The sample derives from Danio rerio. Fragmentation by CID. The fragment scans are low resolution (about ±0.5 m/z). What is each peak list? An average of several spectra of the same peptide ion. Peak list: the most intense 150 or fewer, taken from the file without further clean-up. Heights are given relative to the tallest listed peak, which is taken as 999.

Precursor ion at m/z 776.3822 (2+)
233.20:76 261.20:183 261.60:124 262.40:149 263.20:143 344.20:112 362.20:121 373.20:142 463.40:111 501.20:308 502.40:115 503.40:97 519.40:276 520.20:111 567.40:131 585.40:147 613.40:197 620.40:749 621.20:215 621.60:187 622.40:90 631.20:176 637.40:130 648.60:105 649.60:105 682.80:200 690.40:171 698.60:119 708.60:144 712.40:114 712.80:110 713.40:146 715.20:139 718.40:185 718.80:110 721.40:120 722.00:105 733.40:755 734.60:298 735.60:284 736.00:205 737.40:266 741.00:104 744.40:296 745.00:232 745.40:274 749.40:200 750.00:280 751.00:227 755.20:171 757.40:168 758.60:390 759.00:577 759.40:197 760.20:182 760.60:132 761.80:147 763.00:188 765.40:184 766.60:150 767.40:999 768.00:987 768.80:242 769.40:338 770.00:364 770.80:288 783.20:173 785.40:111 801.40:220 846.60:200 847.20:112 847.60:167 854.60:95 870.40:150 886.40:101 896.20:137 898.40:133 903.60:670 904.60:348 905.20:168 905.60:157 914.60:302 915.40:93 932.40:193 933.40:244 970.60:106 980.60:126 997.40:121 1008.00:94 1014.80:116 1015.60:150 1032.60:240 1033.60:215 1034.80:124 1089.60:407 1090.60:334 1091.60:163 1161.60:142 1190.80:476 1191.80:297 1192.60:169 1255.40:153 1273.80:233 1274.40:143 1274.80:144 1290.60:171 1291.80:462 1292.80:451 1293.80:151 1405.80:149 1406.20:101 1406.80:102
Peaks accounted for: a2 233.20 | b2 261.20 | b3-H2O 344.20 | b3 362.20 | b4 463.40 | y4 519.40 | y5 620.40 | y6 733.40 | y6 13C 734.60 | parent-H2O++ 767.40 | b8-H2O 801.40 | y7 846.60 | y8 903.60 | y8 13C 904.60 | b9-H2O 914.60 | b9-H2O 13C 915.40 | b10-H2O or y9-NH3 1015.60 | y9 1032.60 | y10 1089.60 | y10 13C 1090.60 | b11 1161.60 | y11 1190.80 | y11 13C 1191.80 | b12-NH3 or y12-H2O 1273.80 | b12 1290.60 | y12 1291.80 | y12 13C 1292.80 | b13 1405.80
Rank 1: M(ox)LTTGEGILTQEDK
Estimated confidence: 99%
Calculated mass: 1550.7498 Da | Bonds covered: 12 of 13 | Stretches of unproven order: M1-L2